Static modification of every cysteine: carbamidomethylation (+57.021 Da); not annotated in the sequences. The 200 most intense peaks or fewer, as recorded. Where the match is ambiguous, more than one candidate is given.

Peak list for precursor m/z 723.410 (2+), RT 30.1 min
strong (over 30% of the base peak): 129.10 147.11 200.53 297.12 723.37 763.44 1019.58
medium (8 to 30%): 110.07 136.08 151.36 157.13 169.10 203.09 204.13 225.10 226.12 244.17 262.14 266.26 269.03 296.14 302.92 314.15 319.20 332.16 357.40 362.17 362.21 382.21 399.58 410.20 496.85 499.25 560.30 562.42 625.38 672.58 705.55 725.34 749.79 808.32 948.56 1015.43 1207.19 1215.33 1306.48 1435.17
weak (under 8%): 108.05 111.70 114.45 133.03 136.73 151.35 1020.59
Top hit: QNALAGKPAYITAK
Match probability: 0.90
Matched intensity: 43%
Bond coverage: 6 of 13
Order not fixed by the main ion series: Q1-A3, G6-K7, P8-I11, T12-A13
Matched peaks: 129.10 -> y_1-H2O | 136.08 -> Y immonium | 147.11 -> y_1 | 225.10 -> b_2-H2O | 296.14 -> b_3-H2O | 297.12 -> b_3-NH3 | 314.15 -> b_3 | 319.20 -> y_3 | 332.16 -> int(PAY) | 382.21 -> b_8-NH3^2 | 410.20 -> b_4-NH3 | 763.44 -> y_7 | 948.56 -> y_9 | 1019.58 -> y_10 | 1020.59 -> y_10+i

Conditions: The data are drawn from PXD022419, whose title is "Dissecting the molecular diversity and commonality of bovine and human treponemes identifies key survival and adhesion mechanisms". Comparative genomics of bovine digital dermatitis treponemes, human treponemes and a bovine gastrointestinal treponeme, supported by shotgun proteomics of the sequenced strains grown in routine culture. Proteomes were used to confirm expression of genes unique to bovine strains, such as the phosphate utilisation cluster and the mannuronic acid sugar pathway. Proteolytic enzyme: trypsin. The data come from Q Exactive.